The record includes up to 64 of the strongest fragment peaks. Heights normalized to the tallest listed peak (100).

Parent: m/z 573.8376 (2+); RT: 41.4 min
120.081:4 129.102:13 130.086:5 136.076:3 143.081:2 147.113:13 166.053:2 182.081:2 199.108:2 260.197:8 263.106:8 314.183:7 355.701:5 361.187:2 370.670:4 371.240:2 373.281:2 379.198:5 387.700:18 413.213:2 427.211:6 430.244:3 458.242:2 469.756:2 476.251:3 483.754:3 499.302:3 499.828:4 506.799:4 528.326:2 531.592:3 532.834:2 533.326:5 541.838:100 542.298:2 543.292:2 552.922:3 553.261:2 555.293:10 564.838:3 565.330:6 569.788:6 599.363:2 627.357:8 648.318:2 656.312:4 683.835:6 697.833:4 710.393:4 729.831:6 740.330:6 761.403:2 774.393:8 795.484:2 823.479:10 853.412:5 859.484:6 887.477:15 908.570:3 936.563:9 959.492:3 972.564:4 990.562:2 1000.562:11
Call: RTLQQM(ox)LLK [0.95]
Mods: oxidation on M6
Mass error: +1.4 ppm
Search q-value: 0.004
Protein match: Inositol 1,4,5-trisphosphate-gated calcium channel ITPR3 (ITPR3, Q14573)
Location: 1667-1675
Precursor neutral mass: 1145.661 Da
Order not shown by the fragments: T2-L3
Peak assignments: {"129.102": "y1-H2O", "130.086": "y1-NH3", "147.113": "y1", "260.197": "y2", "314.183": "b5^2", "371.240": "b3", "373.281": "y3", "387.700": "b6^2", "499.302": "b4", "541.838": "p-CH4SO^2", "599.363": "a5", "627.357": "b5", "710.393": "b6-CH4SO", "774.393": "b6", "823.479": "b7-CH4SO", "859.484": "a7", "887.477": "b7", "936.563": "b8-CH4SO", "972.564": "y8-H2O", "990.562": "y8", "1000.562": "b8"}

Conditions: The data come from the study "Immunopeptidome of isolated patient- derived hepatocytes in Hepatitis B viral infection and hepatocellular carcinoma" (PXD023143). The sample comes from Homo sapiens. Recorded for this sample: extract: HLA-I bound peptides (immunoprecipitation). Proteolytic digestion was not part of the sample preparation. Peptides were fragmented with HCD and the spectra were recorded on Orbitrap Fusion Lumos.